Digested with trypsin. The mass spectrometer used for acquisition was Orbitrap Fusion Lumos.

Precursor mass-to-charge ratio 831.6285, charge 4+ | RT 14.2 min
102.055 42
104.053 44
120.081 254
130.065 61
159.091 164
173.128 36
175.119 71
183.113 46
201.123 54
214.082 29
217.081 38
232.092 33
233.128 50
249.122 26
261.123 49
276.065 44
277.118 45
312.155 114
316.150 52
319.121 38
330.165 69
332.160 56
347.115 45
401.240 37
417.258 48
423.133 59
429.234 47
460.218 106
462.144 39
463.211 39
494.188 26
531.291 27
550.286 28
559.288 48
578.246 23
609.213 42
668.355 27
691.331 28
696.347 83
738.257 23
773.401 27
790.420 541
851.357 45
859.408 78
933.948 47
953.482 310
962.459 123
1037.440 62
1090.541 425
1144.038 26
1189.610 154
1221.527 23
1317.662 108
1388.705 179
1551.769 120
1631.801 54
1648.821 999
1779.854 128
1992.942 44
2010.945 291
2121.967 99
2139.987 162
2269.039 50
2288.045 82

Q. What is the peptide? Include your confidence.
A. ISEVFDC(+57.02)WFESGSMPYAQVHYPFENKR
Confidence in the match: very high

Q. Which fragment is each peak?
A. immonium E = 102.055 | immonium M = 104.053 | immonium F = 120.081 | immonium W = 159.091 | a2 = 173.128 | y1 = 175.119 | b2-H2O = 183.113 | b2 = 201.123 | int(SGS-H2O) = 214.082 | int(SE) = 217.081 | int(SGS) = 232.092 | int(PY-CO) = 233.128 | int(FE-CO) = 249.122 | int(PY) = 261.123 | int(DC(+57.02)) = 276.065 | int(FE) = 277.118 | b3-H2O = 312.155 | int(SEV) = 316.150 | int(C(+57.02)W-CO) = 319.121 | b3 = 330.165 | int(PYA) = 332.160 | int(C(+57.02)W) = 347.115 | a4 = 401.240 | y3 = 417.258 | int(FDC(+57.02)) = 423.133 | b4 = 429.234 | int(PYAQ) = 460.218 | int(DC(+57.02)W) = 462.144 | int(C(+57.02)WF) = 494.188 | int(PYAQV) = 559.288 | int(FDC(+57.02)W) = 609.213 | b6 = 691.331 | int(PYAQVH) = 696.347 | y6 = 790.420 | b7 = 851.357 | y15 2+ = 933.948 | y7 = 953.482 | y16 2+ = 962.459 | b8 = 1037.440 | y8 = 1090.541 | y19 2+ = 1144.038 | y9 = 1189.610 | y10 = 1317.662 | y11 = 1388.705 | y12 = 1551.769 | y13-NH3 = 1631.801 | y13 = 1648.821 | y14 = 1779.854 | y17-H2O = 1992.942 | y17 = 2010.945 | y18-H2O = 2121.967 | y18 = 2139.987 | y19-H2O = 2269.039

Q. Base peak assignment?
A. At m/z 1648.821 the ion is y13, which denotes the last 13 residues (PYAQVHYPFENKR), charge 1+.

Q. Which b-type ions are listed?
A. b2, b3, b4, b6, b7 and b8.